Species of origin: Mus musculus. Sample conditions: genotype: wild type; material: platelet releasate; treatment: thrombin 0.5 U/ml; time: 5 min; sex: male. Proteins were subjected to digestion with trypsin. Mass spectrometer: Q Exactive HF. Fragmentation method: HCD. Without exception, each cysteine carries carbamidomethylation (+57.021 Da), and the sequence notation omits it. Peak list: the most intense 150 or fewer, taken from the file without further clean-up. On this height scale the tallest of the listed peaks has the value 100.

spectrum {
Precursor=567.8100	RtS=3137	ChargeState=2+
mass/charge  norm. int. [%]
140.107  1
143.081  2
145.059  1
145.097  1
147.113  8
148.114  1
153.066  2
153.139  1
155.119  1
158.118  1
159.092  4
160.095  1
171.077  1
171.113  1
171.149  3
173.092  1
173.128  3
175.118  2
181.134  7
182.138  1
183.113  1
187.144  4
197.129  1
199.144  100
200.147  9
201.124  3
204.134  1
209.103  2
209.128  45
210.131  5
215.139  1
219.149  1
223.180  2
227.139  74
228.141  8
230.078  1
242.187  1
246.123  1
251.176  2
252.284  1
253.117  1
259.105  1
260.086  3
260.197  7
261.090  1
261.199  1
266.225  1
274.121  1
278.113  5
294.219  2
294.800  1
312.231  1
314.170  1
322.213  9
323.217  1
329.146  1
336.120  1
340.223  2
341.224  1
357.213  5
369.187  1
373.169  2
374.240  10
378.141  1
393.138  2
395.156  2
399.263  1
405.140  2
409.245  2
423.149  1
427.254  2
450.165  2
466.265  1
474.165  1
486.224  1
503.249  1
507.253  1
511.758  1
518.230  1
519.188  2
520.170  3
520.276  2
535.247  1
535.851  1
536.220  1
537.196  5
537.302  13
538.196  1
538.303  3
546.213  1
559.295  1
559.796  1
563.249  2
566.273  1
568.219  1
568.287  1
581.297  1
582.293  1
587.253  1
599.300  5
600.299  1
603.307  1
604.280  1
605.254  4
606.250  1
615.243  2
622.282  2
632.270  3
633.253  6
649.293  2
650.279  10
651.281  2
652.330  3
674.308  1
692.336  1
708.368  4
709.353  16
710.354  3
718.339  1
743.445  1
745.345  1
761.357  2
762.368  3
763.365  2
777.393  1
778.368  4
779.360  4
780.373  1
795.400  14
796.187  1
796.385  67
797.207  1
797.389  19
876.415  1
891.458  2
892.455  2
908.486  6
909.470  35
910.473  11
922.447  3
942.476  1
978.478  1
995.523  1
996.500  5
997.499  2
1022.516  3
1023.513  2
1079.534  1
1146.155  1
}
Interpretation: [Delta:H(2)C(2)]-LSISGNYNLK - fairly high, 90%
Mods: an acetaldehyde adduct on the N-terminus; Precursor mass error: -2.3 ppm; Cleavages seen: 8 of 9; Source protein: Alpha-1-antitrypsin 1-4 (Serpina1d, Q00897); Position in protein: 309-318; Precursor neutral mass: 1133.605 Da; Residues whose order the peaks leave open: G5-N6
Peak assignments: b1 140.107 | SG internal 145.059 | y1 147.113 | y1 13C 148.114 | SI-CO internal 173.128 | SI-H2O internal 183.113 | a2 199.144 | a2 13C 200.147 | SI internal 201.124 | b2-H2O 209.128 | b2-H2O 13C 210.131 | b2 227.139 | b2 13C 228.141 | y2-H2O 242.187 | SGN internal 259.105 | y2 260.197 | y2 13C 261.199 | NY internal 278.113 | a3 312.231 | b3-H2O 322.213 | b3-H2O 13C 323.217 | b3 340.223 | b3 13C 341.224 | y3-NH3 357.213 | y3 374.240 | a4 399.263 | b4-H2O 409.245 | b4 427.254 | b5-H2O 466.265 | y4-NH3 520.276 | y4 537.302 | y4 13C 538.303 | prec-NH3²⁺ 559.295 | prec-NH3²⁺ 13C 559.796 | b6-NH3 581.297 | y6 708.368 | y7-H2O 777.393 | y7-NH3 778.368 | y7 795.400 | y8-NH3 891.458 | y8-NH3 13C 892.455 | y8 908.486 | y9 995.523